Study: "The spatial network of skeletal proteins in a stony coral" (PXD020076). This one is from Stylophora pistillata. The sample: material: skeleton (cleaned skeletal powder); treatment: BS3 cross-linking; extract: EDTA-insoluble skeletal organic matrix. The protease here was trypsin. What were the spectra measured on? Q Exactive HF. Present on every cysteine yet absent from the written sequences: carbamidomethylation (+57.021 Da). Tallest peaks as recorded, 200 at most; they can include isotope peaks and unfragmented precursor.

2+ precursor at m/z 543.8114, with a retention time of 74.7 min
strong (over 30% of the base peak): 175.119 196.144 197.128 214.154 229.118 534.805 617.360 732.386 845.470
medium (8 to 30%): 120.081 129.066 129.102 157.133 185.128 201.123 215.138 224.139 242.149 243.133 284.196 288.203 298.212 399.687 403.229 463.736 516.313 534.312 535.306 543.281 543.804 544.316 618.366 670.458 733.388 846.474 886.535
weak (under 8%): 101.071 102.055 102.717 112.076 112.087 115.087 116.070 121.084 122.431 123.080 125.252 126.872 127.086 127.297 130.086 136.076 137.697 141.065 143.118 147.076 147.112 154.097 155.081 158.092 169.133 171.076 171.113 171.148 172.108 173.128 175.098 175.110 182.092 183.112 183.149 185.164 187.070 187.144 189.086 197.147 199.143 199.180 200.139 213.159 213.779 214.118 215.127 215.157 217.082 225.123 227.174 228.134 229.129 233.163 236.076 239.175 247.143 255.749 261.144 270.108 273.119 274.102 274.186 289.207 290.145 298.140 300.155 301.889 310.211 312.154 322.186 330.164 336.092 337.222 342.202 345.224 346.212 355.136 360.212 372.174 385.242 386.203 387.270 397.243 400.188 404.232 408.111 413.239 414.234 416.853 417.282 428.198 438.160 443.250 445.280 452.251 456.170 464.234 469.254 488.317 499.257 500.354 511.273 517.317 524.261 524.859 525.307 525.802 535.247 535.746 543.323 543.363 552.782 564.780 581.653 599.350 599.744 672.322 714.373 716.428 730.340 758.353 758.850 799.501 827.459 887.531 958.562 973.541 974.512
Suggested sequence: QIIN(deam)TIIDR
Certainty: 0.99
PTMs: deamidation on N4 | Precursor error: +0.2 ppm | Matched intensity: 53% | Bonds covered: 8 of 8 | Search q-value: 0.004 | From protein: Alpha collagen-like protein (M1RYL0) | Protein's organism: Stylophora pistillata | Residues whose order the peaks leave open: none
Explained peaks:
a1: 101.07
imm. R-NH3: 112.09
y1-NH3: 158.09
y1: 175.12
internal-TI-CO: 187.14
internal-N(deam)T-CO: 189.09
internal-TI-H2O: 197.13
internal-II-CO: 199.18
internal-IN(deam)-CO: 201.12
a2: 214.15
internal-TI: 215.14
a2 isotope: 215.16
internal-N(deam)T: 217.08
b2-H2O: 224.14
b2-NH3: 225.12
internal-II: 227.17
internal-IN(deam): 229.12
b2: 242.15
y2-NH3: 273.12
y2: 290.15
internal-IN(deam)T-H2O: 312.15
internal-IN(deam)T: 330.16
b3-H2O: 337.22
internal-IIN(deam): 342.20
y3-NH3: 386.20
y3: 403.23
y3 isotope: 404.23
y7-H2O 2+: 414.23
internal-IIN(deam)T: 443.25
b4-H2O: 452.25
y4: 516.31
y4 isotope: 517.32
precursor-H2O 2+: 534.81
precursor-H2O 2+ isotope: 535.31
y5-H2O: 599.35
y5: 617.36
y5 isotope: 618.37
y6-H2O: 714.37
y6: 732.39
y6 isotope: 733.39
y7-H2O: 827.46
y7: 845.47
y7 isotope: 846.47
y8: 958.56